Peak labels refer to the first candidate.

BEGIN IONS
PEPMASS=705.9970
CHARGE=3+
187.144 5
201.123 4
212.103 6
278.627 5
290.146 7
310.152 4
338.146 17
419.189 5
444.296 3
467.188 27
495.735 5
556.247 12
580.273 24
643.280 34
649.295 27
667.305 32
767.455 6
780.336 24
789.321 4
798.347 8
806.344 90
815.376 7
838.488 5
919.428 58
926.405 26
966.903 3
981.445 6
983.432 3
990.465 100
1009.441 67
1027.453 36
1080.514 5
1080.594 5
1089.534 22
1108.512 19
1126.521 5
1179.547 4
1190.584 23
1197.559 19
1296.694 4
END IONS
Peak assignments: y2 at 290.15 | y3 at 419.19 | y4 at 556.25 | y4++ at 278.63 | y5 at 643.28 | y6 at 806.34 | y7 at 919.43 | y8 at 990.47 | y8++ at 495.74 | y9 at 1089.53 | y10 at 1190.58 | b3 at 338.15 | b4 at 467.19 | b5 at 580.27 | b6 at 667.31 | b7 at 798.35 | b8 at 926.41 | b9 at 1027.45 | b10 at 1126.52 | b11 at 1197.56 | y6-NH3 at 789.32 | b6-H2O at 649.30 | b7-H2O at 780.34 | b9-H2O at 1009.44 | b10-H2O at 1108.51 | b11-H2O at 1179.55 | a3 at 310.15 | int LS at 201.12
Ranked matches:
1. [+27.9949]-TAHELSMQTVAIYSHEDR, probability 90%
Mods: formylation on the N-terminus
Chemical formula: C89H138N26O32S
Monoisotopic mass: 2114.9691 Da
Mass error: +0.0 ppm
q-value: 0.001
Residues whose order the peaks leave open: T1-H3, D17-R18

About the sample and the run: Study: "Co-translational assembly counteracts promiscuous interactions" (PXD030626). This sample is of Saccharomyces cerevisiae origin. Experimental condition: material: affinity pull-down eluate. Protein digestion was performed with trypsin. Which instrument? Orbitrap Fusion Lumos. Fragment peaks have been charge-reduced to 1+ wherever their charge could be determined.